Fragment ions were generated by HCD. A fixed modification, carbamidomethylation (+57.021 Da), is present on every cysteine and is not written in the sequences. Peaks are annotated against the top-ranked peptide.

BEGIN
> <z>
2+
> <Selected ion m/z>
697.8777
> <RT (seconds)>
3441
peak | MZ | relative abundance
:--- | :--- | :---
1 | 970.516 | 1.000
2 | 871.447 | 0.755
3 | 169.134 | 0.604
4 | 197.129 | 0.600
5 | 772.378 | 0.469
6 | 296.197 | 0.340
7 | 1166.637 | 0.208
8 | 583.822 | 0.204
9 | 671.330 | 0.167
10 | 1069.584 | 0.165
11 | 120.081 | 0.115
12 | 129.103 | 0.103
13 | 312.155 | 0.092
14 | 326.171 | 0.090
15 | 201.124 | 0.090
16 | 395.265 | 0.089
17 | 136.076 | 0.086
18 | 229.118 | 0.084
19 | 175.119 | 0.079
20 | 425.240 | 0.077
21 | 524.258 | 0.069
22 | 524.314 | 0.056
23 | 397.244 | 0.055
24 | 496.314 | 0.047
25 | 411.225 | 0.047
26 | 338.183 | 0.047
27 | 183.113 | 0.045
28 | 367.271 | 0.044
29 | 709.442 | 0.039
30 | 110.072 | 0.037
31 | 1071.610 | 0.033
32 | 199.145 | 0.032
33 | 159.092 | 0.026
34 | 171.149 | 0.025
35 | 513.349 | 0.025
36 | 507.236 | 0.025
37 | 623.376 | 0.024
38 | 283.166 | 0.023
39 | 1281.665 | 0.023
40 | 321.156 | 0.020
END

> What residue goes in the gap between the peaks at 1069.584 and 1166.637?
The residue matching the gap of 97.053 is proline (P), residue mass 97.053.

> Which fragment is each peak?
970.516 → y7
871.447 → y6
169.134 → internal PV-CO
197.129 → internal PV
772.378 → y5
296.197 → internal PVV
1166.637 → y9
583.822 → y9^2
671.330 → y4
1069.584 → y8
120.081 → F immonium
312.155 → internal DPV
326.171 → b3
201.124 → a2
395.265 → internal PVVV
136.076 → Y immonium
229.118 → b2
175.119 → y1
425.240 → b4
524.258 → y3
524.314 → b5
397.244 → a4
496.314 → a5
411.225 → internal DPVV
338.183 → y2
199.145 → internal VV
159.092 → W immonium
171.149 → internal VV-CO
507.236 → y3-NH3
623.376 → b6
1281.665 → y10
321.156 → y2-NH3

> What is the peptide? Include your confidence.
LDPVVVTFWYR (confident)

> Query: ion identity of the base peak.
The signal at m/z 970.516 corresponds to y7, namely the last 7 residues (VVTFWYR), charge 1+.

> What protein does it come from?
Cyclin-dependent kinase 8 (CDK8, P49336), residues 190 to 200 (other genes whose proteins hold it: 1).

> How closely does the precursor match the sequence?
By calculation the m/z is 697.8770, which means an error of +1.0 ppm.